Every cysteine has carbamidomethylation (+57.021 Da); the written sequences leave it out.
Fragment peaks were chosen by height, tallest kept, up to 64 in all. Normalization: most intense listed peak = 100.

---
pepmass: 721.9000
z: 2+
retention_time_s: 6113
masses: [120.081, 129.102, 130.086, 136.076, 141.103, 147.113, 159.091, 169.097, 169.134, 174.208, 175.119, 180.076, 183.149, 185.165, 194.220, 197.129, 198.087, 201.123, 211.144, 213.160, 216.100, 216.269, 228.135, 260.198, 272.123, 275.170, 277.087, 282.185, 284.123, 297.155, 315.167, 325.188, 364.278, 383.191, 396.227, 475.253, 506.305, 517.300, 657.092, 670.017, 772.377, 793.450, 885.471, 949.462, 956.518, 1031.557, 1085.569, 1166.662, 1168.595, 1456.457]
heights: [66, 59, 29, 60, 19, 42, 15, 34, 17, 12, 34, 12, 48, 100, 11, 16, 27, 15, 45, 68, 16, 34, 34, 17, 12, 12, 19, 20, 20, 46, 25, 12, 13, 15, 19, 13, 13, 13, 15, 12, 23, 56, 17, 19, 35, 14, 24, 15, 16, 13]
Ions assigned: 147.113 is y1, 275.170 is y3, 475.253 is y5, 949.462 is y9, 213.160 is b2, 129.102 is y1-H2O, 130.086 is y1-NH3, 885.471 is y9-CH4SO, 185.165 is a2, 272.123 is internal AEA
Potential peptides:
1) LVAPLIDVM[+15.9949]AEAGK (confidence 0.90)
PTMs: oxidation on M9
Chemical formula: C64H111N15O20S
Calculated monoisotopic mass: 1441.7851 Da
Error: +0.3 ppm
Bond coverage: 5 of 13
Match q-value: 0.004
Species: Proteus mirabilis
Measured neutral mass: 1441.785 Da
Order not shown by the fragments: L1-V2, A3-L5, I6-M9, A10-E11, A12-G13

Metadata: Species listed for the study: Candida albicans and Proteus mirabilis HI4320. The sample: strain: HI4320; medium: KBM cell culture medium; treatment: none (unconditioned medium); time: 5 h. The enzyme used for digestion was trypsin. For these measurements the instrument was Q Exactive HF.